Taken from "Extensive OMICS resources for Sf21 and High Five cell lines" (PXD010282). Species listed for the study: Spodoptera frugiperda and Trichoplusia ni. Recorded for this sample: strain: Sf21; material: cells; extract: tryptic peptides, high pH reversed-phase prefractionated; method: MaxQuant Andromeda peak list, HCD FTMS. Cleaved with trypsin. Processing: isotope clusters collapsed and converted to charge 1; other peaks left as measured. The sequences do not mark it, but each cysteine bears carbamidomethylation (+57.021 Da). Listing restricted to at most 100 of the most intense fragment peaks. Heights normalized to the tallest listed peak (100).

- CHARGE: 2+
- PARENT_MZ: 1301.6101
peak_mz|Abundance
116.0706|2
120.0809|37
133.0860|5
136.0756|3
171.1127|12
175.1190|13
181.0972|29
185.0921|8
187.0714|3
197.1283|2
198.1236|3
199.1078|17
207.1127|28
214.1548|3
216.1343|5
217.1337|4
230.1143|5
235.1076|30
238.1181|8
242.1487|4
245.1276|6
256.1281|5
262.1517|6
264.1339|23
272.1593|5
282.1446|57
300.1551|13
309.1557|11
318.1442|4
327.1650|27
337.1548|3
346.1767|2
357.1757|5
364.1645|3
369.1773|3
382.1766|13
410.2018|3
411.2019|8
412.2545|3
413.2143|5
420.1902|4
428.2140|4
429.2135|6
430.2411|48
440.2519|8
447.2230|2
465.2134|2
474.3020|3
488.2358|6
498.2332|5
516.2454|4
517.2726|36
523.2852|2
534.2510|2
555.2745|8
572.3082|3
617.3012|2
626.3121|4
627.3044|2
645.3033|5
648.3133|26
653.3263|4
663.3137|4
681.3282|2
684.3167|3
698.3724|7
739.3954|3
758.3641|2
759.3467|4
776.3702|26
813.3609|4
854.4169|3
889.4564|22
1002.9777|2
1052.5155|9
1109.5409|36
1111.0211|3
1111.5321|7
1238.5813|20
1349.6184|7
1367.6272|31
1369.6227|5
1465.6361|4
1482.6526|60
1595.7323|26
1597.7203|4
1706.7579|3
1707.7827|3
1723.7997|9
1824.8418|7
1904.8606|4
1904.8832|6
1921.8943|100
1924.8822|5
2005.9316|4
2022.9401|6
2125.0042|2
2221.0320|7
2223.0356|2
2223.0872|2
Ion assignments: y1 175.1190 | y2 262.1517 | y4 430.2411 | y5 517.2726 | y6 648.3133 | y7 776.3702 | y8 889.4564 | y9 1052.5155 | y10 1109.5409 | y11 1238.5813 | y12 1367.6272 | y12++ 684.3167 | y13 1482.6526 | y14 1595.7323 | y15 1723.7997 | y16 1824.8418 | y17 1921.8943 | y18 2022.9401 | y20 2221.0320 | y20++ 1111.0211 | b2 235.1076 | b3 382.1766 | b6 681.3282 | y2-NH3 245.1276 | y4-NH3 413.2143 | y7-H2O 758.3641 | y7-NH3 759.3467 | y12-H2O 1349.6184 | y13-NH3 1465.6361 | y15-NH3 1706.7579 | y17-NH3 1904.8606 | y18-NH3 2005.9316 | y18-H2O++ 1002.9777 | b3-H2O 364.1645 | b6-H2O 663.3137 | a2 207.1127 | a6 653.3263 | internal PT-CO 171.1127 | internal PT-H2O 181.0972 | internal SP 185.0921 | internal EG 187.0714 | internal PT 199.1078 | internal QI-CO 214.1548 | internal TQ 230.1143 | internal SPA-H2O 238.1181 | internal QI 242.1487 | internal SPA 256.1281 | internal PTT-H2O 282.1446 | internal PTT 300.1551 | internal PTQ-H2O 309.1557 | internal PTQ 327.1650 | internal FPT 346.1767 | internal QID 357.1757 | internal TPTQ 428.2140 | internal PTQI 440.2519 | internal FPTT 447.2230 | internal PTQID 555.2745 | internal PTTPTQ 626.3121 | F immonium 120.0809 | Y immonium 136.0756
Best candidate: SFFPTTPTQIDEEGYLQMSPASR
Confidence: very high
Molecular formula: C115H172N28O39S | Calculated monoisotopic mass: 2601.2057 Da | Cleavages seen: 19 of 22 | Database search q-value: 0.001 | Neutral mass: 2601.206 Da | Residues the ladder does not order: S1-F2, P4-T5, P20-A21